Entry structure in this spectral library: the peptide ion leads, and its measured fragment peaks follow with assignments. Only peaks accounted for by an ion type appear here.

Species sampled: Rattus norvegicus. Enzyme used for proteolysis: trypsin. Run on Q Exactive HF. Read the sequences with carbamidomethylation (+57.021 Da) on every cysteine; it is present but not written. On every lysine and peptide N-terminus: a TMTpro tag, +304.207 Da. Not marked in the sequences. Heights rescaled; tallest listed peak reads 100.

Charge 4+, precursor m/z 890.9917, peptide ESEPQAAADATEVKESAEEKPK
297.156 ... 8 [PQA internal]
305.214 ... 17 [whole tag]
434.257 ... 19 [b1]
451.320 ... 9 [y1]
521.288 ... 11 [b2]
548.373 ... 61 [y2]
622.336 ... 10 [a3]
632.321 ... 7 [b3-H2O]
650.332 ... 100 [b3]
875.443 ... 38 [b5]
946.480 ... 38 [b6]
980.674 ... 14 [y3]
1018.535 ... 8 [b14²⁺]
1088.555 ... 13 [b8]
1109.719 ... 10 [y4]
1203.582 ... 26 [b9]
1309.800 ... 8 [y6]
1396.829 ... 17 [y7]
1525.872 ... 17 [y8]
1958.175 ... 21 [y9]
2057.244 ... 19 [y10]
2165.118 ... 8 [b15]
2581.274 ... 7 [b19]
P(correct): 99%